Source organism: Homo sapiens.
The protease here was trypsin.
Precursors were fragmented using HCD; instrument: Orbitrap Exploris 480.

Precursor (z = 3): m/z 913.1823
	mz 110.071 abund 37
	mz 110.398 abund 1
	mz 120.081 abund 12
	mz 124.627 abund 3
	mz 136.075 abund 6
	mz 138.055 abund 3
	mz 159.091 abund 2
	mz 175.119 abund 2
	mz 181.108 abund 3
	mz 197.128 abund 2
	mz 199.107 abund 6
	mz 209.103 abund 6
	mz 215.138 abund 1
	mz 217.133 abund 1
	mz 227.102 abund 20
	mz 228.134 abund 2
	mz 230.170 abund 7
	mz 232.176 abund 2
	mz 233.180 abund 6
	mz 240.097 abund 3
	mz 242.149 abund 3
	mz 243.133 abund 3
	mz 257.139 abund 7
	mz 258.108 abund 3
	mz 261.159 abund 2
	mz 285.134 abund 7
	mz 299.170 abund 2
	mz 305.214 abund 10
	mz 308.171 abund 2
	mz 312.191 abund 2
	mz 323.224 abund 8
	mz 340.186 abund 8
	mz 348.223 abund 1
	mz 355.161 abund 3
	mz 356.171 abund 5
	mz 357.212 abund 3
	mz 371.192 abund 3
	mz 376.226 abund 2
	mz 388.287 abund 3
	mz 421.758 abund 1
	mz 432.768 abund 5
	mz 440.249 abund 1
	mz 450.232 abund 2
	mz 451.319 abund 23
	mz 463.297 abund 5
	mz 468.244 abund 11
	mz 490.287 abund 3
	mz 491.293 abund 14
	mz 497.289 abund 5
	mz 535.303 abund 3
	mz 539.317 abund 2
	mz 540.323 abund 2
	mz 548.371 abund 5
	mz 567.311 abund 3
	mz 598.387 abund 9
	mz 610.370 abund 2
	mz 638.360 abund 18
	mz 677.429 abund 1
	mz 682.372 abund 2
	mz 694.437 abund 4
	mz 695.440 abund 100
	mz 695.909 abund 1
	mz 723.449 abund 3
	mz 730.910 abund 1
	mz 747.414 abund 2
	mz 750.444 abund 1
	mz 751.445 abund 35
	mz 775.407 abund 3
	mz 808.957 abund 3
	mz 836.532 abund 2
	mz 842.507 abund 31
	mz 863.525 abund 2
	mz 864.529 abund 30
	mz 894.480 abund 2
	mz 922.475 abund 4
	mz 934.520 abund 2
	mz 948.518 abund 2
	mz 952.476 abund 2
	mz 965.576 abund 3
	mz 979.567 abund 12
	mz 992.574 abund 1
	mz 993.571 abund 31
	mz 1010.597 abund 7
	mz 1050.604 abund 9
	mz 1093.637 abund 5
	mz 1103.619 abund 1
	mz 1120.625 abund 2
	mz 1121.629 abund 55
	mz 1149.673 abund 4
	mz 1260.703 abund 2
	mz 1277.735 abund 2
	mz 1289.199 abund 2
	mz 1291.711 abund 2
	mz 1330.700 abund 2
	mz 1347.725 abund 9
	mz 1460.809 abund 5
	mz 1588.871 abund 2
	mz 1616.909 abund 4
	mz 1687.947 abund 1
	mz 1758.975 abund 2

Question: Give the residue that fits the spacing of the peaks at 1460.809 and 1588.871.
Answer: Between the peaks lies a gap of 128.062, matching glutamine (Q), for which the residue mass is 128.059.

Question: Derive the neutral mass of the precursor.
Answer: Neutral mass = 3 × (m/z − 1.00728) = 2736.525 Da.

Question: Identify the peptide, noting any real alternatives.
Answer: (+304.21)-WFLLEQPEIQVAHFPFK(+304.21)
Match confidence: secure
Could also be: none

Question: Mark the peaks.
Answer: immonium H = 110.071, immonium F = 120.081, immonium W = 159.091, int(AH-CO) = 181.108, int(PE-CO) = 199.107, int(AH) = 209.103, int(LE-CO) = 215.138, int(PE) = 227.102, int(QV) = 228.134, int(EQ-H2O) = 240.097, int(IQ) = 242.149, int(LE) = 243.133, int(HF-CO) = 257.139, int(EQ) = 258.108, int(FL) = 261.159, int(HF) = 285.134, int(QVA) = 299.170, tag ion = 305.214, int(VAH) = 308.171, int(PEI) = 340.186, y3²⁺ = 348.223, int(EQP) = 355.161, int(AHF) = 356.171, int(LEQ) = 371.192, y4²⁺ = 421.758, y1 = 451.319, a1 = 463.297, int(LEQP) = 468.244, y5²⁺ = 490.287, b1 = 491.293, int(PEIQV) = 567.311, y2 = 598.387, a2 = 610.370, b2 = 638.360, y3-H2O = 677.429, y3 = 695.440, y9²⁺ = 695.909, a3 = 723.449, b3 = 751.445, y11²⁺ = 808.957, a4 = 836.532, y4 = 842.507, b4 = 864.529, b13²⁺ = 948.518, a5 = 965.576, y5 = 979.567, b5 = 993.571, y6 = 1050.604, a6 = 1093.637, b6-H2O = 1103.619, b6 = 1121.629, y7 = 1149.673, y8-NH3 = 1260.703, y8 = 1277.735, b8-NH3 = 1330.700, b8 = 1347.725, b9 = 1460.809, b10 = 1588.871, y11 = 1616.909, b11 = 1687.947, b12 = 1758.975

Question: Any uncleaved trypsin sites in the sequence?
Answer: It has none.